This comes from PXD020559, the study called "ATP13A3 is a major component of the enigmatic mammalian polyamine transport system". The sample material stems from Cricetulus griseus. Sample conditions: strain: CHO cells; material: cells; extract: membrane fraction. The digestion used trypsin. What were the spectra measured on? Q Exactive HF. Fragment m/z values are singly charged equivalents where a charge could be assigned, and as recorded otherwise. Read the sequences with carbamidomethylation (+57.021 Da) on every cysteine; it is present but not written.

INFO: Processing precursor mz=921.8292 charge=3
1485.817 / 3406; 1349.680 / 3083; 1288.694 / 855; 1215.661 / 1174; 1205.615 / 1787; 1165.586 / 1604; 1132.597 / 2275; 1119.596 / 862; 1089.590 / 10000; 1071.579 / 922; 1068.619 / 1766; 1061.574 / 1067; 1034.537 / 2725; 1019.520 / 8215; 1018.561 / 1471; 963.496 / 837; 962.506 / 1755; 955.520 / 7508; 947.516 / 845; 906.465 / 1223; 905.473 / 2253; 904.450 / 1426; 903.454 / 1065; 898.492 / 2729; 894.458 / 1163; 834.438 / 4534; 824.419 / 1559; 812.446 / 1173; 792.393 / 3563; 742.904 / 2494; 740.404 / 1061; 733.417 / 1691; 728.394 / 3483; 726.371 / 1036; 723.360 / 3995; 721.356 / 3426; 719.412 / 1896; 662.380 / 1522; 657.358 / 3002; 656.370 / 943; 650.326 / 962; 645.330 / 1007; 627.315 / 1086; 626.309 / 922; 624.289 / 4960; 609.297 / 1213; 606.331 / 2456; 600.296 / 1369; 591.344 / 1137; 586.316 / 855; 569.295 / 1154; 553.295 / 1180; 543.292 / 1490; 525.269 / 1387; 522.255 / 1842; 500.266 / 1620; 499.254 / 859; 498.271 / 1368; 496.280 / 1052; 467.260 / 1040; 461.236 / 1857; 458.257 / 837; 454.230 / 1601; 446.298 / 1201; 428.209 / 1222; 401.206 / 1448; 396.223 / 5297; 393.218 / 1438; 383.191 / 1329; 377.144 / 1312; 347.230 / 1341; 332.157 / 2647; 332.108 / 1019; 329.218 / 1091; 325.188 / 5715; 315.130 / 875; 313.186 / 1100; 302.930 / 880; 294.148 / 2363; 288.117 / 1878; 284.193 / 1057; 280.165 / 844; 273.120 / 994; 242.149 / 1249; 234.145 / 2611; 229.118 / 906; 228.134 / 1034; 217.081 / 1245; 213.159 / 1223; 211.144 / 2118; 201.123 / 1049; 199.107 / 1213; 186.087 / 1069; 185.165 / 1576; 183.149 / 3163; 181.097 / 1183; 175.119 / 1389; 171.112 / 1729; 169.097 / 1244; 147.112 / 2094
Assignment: KLSYVAAGDLAPINAFIGGLAAQEVM(+15.99)K
Confidence: 99%
PTMs: oxidation on M26
Calculated mass: 2762.4677 Da
Precursor error: -0.7 ppm
Bond coverage: 18 of 26
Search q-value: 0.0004
Source protein: Ubiquitin-like modifier-activating enzyme 1 (Uba1, G3IBG3)
Residues: 385-411
Protein's organism: Cricetulus griseus
Order not shown by the fragments: K1-S3, Y4-V5, G8-D9, P12-A15, G19-L20
Assignments: {"1089.590": "b11", "1019.520": "y10", "955.520": "y10-CH4SO", "325.188": "PIN internal", "396.223": "APIN internal", "792.393": "y7", "728.394": "y7-CH4SO", "721.356": "y6", "657.358": "y6-CH4SO", "742.904": "b15++", "294.148": "y2", "1132.597": "y11", "905.473": "b9", "147.112": "y1", "522.255": "y4", "962.506": "y9", "733.417": "b7", "662.380": "b6", "543.292": "PINAF internal", "1018.561": "b10", "393.218": "y3", "242.149": "VAA internal", "591.344": "b5", "313.186": "GLAA internal", "329.218": "b3", "228.134": "IGG internal", "650.326": "y5", "1071.579": "b11-H2O", "315.130": "AAGD internal", "586.316": "y5-CH4SO"}